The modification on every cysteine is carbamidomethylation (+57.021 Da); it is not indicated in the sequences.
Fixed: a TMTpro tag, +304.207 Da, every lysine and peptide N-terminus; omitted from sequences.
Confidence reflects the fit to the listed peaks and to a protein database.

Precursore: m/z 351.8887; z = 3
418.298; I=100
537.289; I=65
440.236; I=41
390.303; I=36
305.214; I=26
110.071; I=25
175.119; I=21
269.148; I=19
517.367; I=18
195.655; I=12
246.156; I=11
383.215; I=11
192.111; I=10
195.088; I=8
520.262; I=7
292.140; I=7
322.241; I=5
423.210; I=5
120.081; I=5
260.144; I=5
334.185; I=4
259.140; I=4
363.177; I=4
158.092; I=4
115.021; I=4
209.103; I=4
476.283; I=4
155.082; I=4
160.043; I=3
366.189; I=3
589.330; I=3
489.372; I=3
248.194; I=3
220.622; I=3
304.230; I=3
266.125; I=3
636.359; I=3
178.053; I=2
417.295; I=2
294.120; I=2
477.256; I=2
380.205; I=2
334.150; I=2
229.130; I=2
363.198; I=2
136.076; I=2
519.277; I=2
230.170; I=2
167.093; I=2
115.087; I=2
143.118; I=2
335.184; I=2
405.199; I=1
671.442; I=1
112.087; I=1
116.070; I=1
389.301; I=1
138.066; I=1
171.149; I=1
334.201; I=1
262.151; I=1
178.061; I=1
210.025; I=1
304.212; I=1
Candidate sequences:
  IVPGHAR | 0.99
Modifications: only the fixed ones | Calculated mass: 1052.6416 Da | Precursor mass error: +2.6 ppm | Matched intensity: 82% | Backbone bonds with an ion: 6 of 6 | Protein's organism: Mus musculus
Annotation: {"175.119": "y(1)", "246.156": "y(2)", "383.215": "y(3)", "192.111": "y(3)^2", "440.236": "y(4)", "220.622": "y(4)^2", "537.289": "y(5)", "269.148": "y(5)^2", "636.359": "y(6)", "418.298": "b(1)", "517.367": "b(2)", "671.442": "b(4)", "158.092": "y(1)-NH3", "229.130": "y(2)-NH3", "366.189": "y(3)-NH3", "423.210": "y(4)-NH3", "520.262": "y(5)-NH3", "390.303": "a(1)", "489.372": "a(2)", "155.082": "PG internal", "167.093": "GH-CO internal", "195.088": "GH internal", "209.103": "HA internal", "266.125": "GHA internal", "292.140": "PGH internal", "363.177": "PGHA internal", "110.071": "immonium H", "112.087": "immonium R-NH3", "305.214": "cleaved tag"}

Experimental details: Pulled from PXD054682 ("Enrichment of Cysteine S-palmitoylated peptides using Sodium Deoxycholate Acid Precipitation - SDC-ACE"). Organisms in this study: Acyrthosiphon pisum and Mus musculus. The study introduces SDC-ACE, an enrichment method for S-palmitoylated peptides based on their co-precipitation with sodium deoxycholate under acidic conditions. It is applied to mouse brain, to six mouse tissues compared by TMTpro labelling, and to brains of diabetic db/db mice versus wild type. Digest: trypsin. The fragmentation method was HCD.